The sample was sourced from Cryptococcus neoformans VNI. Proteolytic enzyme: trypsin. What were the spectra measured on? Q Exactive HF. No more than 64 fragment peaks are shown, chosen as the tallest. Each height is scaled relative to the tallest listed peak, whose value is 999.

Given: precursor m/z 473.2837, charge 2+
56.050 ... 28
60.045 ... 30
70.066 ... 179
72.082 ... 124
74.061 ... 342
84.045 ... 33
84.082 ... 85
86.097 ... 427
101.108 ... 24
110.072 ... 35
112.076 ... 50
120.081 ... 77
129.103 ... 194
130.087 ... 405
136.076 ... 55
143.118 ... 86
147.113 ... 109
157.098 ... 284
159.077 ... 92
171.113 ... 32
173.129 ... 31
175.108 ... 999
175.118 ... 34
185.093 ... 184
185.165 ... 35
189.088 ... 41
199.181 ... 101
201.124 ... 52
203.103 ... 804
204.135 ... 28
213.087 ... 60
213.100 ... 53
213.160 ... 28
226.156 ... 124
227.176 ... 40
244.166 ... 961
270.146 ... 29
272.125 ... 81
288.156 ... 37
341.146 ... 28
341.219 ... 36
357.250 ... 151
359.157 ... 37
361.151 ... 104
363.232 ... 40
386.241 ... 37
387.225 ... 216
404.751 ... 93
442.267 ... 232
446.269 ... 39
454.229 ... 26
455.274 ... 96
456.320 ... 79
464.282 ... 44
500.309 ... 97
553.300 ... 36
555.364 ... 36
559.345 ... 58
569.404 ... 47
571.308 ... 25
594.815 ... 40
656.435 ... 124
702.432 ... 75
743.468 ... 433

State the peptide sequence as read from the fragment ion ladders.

The precursor m/z of 473.2837 at charge 2+ translates to a neutral mass of 944.553 Da.

Beginning at water plus a proton (19.018), read the y ions from the C-terminus:
y1 147.113: +128.095 = K
y2 244.166: +97.053 = P
y3 357.250: +113.084 = L/I
y4 456.320: +99.070 = V
y5 569.404: +113.084 = L/I
y6 656.435: +87.031 = S
y7 743.468: +87.033 = S
What remains between the final y ion and the whole peptide (MH+)? 202.09 = possibly A + M, or T + T (order not shown)

Result: [202.09 Da]SSLVLPK, incomplete where a mass is shown. Read L as L or I.

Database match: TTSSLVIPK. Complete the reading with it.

202.09: TT, 202.095 by calculation
The whole peptide comes to 944.554 Da, against 944.553 measured.

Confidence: 0.99
Fragment ions:
- immonium S, 60.045
- immonium P, 70.066
- immonium V, 72.082
- a1, 74.061
- immonium K-NH3, 84.082
- immonium L/I, 86.097
- immonium K, 101.108
- y1-H2O, 129.103
- y1-NH3, 130.087
- y1, 147.113
- internal SL-CO, 173.129
- a2, 175.108
- b2-H2O, 185.093
- internal LV-CO, 185.165
- internal TS, 189.088
- internal SL, 201.124
- b2, 203.103
- internal LV, 213.160
- y2-H2O, 226.156
- y2, 244.166
- internal SSL-H2O, 270.146
- b3-H2O, 272.125
- internal SSL, 288.156
- y3, 357.250
- b4-H2O, 359.157
- y7-H2O^2, 363.232
- internal SSLV, 387.225
- y4, 456.320
- precursor-H2O^2, 464.282
- y5, 569.404
- b6-H2O, 571.308
- y6, 656.435
- y7, 743.468